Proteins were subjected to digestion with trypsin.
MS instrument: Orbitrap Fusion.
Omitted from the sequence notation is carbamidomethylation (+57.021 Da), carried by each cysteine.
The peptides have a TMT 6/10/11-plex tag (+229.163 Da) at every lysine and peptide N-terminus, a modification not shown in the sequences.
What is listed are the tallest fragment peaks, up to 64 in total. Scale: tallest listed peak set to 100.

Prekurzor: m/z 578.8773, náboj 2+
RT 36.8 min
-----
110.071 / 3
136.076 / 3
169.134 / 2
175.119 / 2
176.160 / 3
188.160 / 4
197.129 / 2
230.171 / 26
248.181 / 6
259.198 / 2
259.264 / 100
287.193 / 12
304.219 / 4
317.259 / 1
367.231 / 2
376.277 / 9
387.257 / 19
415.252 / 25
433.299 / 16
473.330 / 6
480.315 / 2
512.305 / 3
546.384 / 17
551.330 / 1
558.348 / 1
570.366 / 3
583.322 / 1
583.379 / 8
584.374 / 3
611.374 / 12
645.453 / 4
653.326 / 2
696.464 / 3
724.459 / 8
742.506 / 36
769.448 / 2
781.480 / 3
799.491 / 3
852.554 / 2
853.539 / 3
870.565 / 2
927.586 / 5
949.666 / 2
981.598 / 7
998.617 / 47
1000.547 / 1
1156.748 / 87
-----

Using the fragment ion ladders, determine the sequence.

Precursor m/z 578.8773 at 2+ works out to 1155.740 Da neutral mass.

y ions in order from the C-terminus, measured from water plus a proton (19.018):
y1 376.277: +357.259 = K(+229.16)
y2 433.299: +57.022 = G
y3 546.384: +113.085 = L/I
y4 645.453: +99.069 = V
y5 742.506: +97.053 = P
y6 870.565: +128.059 = Q
The gap from the last y ion to the whole peptide (MH+) is 286.18, which corresponds to G with the terminal +229.16

Reading from the N-terminal end, the b series starts at a proton (1.007):
b1 287.193: +286.186 = G with the terminal +229.16
b2 415.252: +128.059 = Q
b3 512.305: +97.053 = P
b4 611.374: +99.069 = V
b5 724.459: +113.085 = L/I
b6 781.480: +57.021 = G
Delta (MH+ - H2O - last b): 357.26 = K(+229.16)

The match is the peptide GQPVLGK. Its calculated mass is 1155.738 Da. The mass differences alone cannot distinguish L from I.

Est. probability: 99%
Peaks accounted for: 1156.748 = precursor, 742.506 = y5, 230.171 = intact tag, 415.252 = b2, 387.257 = a2, 546.384 = y3, 433.299 = y2, 287.193 = b1, 611.374 = b4, 376.277 = y1, 583.379 = a4, 724.459 = b5, 645.453 = y4, 512.305 = b3, 570.366 = precursor-NH3++, 781.480 = b6, 696.464 = a5, 853.539 = y6-NH3, 259.198 = a1, 870.565 = y6